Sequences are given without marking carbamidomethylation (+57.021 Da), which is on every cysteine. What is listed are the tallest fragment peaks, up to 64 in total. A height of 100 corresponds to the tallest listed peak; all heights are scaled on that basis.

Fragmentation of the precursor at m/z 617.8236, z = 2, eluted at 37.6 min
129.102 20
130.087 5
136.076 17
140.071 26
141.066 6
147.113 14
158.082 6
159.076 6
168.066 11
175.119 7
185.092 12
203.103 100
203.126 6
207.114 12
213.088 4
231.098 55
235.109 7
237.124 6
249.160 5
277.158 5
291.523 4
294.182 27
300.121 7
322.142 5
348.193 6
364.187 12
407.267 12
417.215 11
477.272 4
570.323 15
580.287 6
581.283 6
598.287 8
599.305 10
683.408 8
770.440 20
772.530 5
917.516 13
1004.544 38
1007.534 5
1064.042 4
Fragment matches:
y1	147.113
y2	294.182
y3	407.267
y4	570.323
y5	683.408
y6	770.440
y7	917.516
y8	1004.544
b2	231.098
y1-H2O	129.102
y1-NH3	130.087
y2-NH3	277.158
b2-H2O	213.088
b3-H2O	300.121
a2	203.103
SF-CO internal	207.114
SF internal	235.109
SFS internal	322.142
FSL internal	348.193
SLY internal	364.187
SLYI internal	477.272
imm(Y)	136.076
Call: TESFSLYIFK
Probability correct: 99%
Modifications: none
Molecular formula: C60H87N11O17
Explained intensity: 73%
Bond coverage: 8 of 9
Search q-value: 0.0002
Observed mass: 1233.633 Da
Order not shown by the fragments: T1-E2

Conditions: The sample: organism: Plasmodium falciparum; strain: NF54; extract: streptavidin pull-down of biotinylated proteins; method: nanoLC-MS/MS Orbitrap Exploris 480 DDA positive mode. Proteolytic enzyme: trypsin. Peptides were fragmented with HCD.